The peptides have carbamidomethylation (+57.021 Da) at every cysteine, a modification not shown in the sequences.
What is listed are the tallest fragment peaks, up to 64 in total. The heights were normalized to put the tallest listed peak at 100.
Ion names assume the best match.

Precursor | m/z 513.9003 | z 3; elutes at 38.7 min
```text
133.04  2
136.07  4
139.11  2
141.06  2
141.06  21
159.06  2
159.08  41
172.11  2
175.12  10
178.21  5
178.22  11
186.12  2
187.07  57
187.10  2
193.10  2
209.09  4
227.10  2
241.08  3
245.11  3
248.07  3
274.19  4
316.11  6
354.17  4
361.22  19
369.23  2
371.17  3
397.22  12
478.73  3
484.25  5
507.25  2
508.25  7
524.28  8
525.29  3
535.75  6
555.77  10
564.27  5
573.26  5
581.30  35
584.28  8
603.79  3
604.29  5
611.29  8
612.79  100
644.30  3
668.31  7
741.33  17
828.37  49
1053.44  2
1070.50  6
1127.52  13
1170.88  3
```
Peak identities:
y1 +R	175.12
y2 +V	274.19
y3 +S	361.22
y4 +Y	524.28
y5 +G	581.30
y6 +C	741.33
y6++	371.17
y7 +S	828.37
y8 +K[+114.0429]	1070.50
y8++	535.75
y9 +G	1127.52
y9++	564.27
y10++ +P	612.79
b2 +GE	187.07
b3 +E	316.11
y3-H2O++	172.11
y4-NH3	507.25
y10-H2O++	603.79
y11-H2O++	668.31
a2	159.08
int. EP-H2O	209.09
int. EP	227.10
int. SC	248.07
int. PGK[+114.0429]	397.22
int. PGK[+114.0429]S	484.25
imm. C(cam)	133.04
imm. Y	136.07
Candidate: GEEPGK[+114.0429]SCGYSVR [secure]
PTMs: a diglycine remnant of ubiquitin on K6 | Formula: C62H98N20O24S | Theoretical neutral mass: 1538.6784 Da | Precursor error: +0.5 ppm | Matched intensity: 78% | Bonds covered: 11 of 12 | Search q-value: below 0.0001 | Protein: ATP-dependent RNA helicase A (DHX9, Q08211) | Position in protein: 462-474 | Protein's organism: Homo sapiens | Measured neutral mass: 1538.679 Da | Residues the ladder does not order: G1-E2

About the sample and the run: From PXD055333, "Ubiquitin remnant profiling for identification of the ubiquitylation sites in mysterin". Organism: Homo sapiens. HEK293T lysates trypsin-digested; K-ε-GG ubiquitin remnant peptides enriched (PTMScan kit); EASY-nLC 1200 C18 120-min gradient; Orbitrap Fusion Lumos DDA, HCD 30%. The sample: strain: HEK293T; material: cells; genotype: mysterin RING finger mutant (H4014N) overexpression; extract: K-ε-GG ubiquitin remnant peptide enrichment. enzyme=trypsin. Mass spectrometer: Orbitrap Fusion Lumos. Fragmentation method: HCD.